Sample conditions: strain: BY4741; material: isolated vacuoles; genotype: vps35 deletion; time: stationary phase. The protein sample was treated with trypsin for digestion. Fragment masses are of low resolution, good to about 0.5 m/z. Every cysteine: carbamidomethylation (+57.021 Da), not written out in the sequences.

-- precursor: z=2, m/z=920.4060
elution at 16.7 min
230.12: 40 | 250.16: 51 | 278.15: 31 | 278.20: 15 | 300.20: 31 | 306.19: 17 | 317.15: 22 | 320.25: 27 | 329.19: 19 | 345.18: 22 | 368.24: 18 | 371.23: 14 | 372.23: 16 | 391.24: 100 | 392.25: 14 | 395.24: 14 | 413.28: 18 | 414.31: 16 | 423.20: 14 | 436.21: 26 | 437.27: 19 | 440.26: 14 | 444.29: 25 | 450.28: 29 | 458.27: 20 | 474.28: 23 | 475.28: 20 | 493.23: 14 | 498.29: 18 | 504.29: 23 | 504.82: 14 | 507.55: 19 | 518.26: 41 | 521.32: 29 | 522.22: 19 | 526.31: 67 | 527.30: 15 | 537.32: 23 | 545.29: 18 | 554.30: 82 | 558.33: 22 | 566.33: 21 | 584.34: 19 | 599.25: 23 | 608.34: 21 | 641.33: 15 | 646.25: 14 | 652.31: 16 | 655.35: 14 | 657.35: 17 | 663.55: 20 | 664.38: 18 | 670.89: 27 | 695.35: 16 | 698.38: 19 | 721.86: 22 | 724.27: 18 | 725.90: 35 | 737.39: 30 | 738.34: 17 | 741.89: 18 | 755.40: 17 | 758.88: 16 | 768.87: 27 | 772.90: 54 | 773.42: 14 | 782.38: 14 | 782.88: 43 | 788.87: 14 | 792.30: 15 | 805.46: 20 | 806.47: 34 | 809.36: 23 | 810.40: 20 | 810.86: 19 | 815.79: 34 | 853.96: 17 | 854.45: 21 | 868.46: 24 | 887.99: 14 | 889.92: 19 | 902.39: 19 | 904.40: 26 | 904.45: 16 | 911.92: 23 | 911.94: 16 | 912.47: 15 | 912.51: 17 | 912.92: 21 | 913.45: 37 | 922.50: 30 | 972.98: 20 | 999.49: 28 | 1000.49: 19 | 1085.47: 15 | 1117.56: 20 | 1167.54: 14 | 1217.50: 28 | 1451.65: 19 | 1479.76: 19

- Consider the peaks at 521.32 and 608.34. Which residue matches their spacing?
  Between the peaks lies a gap of 87.02, matching serine (S), for which the residue mass is 87.03.

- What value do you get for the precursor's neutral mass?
  Mass (neutral) 1838.797 Da, computed as (m/z − 1.00728) × 2.

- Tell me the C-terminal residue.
  Lysine, symbol K.

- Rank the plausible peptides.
  YLNYTGEEDFSAMATK
Est. probability: 0.99

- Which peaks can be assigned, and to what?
  b3 = 391.24; b4 = 554.30; a4 = 526.31; y7-H2O = 737.39; y5 = 521.32; y4 = 450.28; y9 = 999.49; b4-NH3 = 537.32; y5-NH3 = 504.29; y6 = 608.34; y9 13C = 1000.49; y7 = 755.40; b6-NH3 = 695.35; b9 = 1085.47; y14 2+ = 782.38; b3 13C = 392.25; b5 = 655.35; y11-H2O = 1167.54

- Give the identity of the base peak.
  m/z 391.24 is assigned as b3, that is, the first 3 residues (YLN), charge 1+.

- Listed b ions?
  b3, b4, b5 and b9.

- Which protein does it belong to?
  ERAD-associated E3 ubiquitin-protein ligase ASI1 (ASI1, P54074), residues 321 to 336.